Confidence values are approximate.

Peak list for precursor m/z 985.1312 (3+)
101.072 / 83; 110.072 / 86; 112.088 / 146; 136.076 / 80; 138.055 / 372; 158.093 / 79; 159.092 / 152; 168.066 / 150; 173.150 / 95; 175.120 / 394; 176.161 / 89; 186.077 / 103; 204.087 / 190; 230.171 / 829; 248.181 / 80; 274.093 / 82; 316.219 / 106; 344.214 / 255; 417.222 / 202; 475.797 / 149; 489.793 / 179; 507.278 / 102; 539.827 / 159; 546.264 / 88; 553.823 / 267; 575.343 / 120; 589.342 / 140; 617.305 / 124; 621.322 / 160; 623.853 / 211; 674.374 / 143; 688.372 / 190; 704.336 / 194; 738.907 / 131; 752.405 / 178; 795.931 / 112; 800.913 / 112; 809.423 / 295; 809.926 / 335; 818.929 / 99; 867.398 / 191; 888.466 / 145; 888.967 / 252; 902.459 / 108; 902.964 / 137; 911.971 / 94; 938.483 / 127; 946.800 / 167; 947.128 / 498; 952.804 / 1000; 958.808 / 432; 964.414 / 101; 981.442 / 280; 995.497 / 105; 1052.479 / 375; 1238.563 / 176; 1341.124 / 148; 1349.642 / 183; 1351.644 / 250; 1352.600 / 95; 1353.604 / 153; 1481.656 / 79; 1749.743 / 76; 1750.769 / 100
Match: [TMT6plex]-NYNK[TMT6plex]QAS[Phospho]EQNWANYSAEQNR - 0.99
Molecular formula: C117[13C]8H188N35[15N]2O44P | Theoretical neutral mass: 2952.3558 Da | Precursor mass error: +5.4 ppm | Explained intensity: 52% | Bonds covered: 16 of 19 | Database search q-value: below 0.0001 | Neutral mass: 2952.372 Da
Labelled peaks: y(1) 175.120 | y(3) 417.222 | y(4) 546.264 | y(5) 617.305 | y(6) 704.336 | y(7) 867.398 | y(8) 981.442 | y(9) 1052.479 | y(10) 1238.563 | y(11) 1352.600 | b(1) 344.214 | b(2) 507.278 | b(3) 621.322 | b(4)^2 489.793 | b(5)^2 553.823 | b(6)^2 589.342 | y(1)-17 158.093 | y(8)-17 964.414 | b(7)-98^2 623.853 | b(8)-98^2 688.372 | b(9)-98^2 752.405 | b(10)-98^2 809.423 | b(11)-98^2 902.459 | a(1) 316.219 | Q immonium 101.072 | R-17 immonium 112.088 | Y immonium 136.076 | W immonium 159.092 | tag ion 230.171 | b(10)-98^2 13C 809.926 | b(11)-98^2 13C 902.964 | y(11) 13C 1353.604

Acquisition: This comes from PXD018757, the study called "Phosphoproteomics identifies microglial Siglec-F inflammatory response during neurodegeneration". Sample from Mus musculus. Sample conditions: method: TMT labelled, phosphopeptide enrichment, LC-MS/MS. Proteins were proteolysed with trypsin. Frag. method: HCD.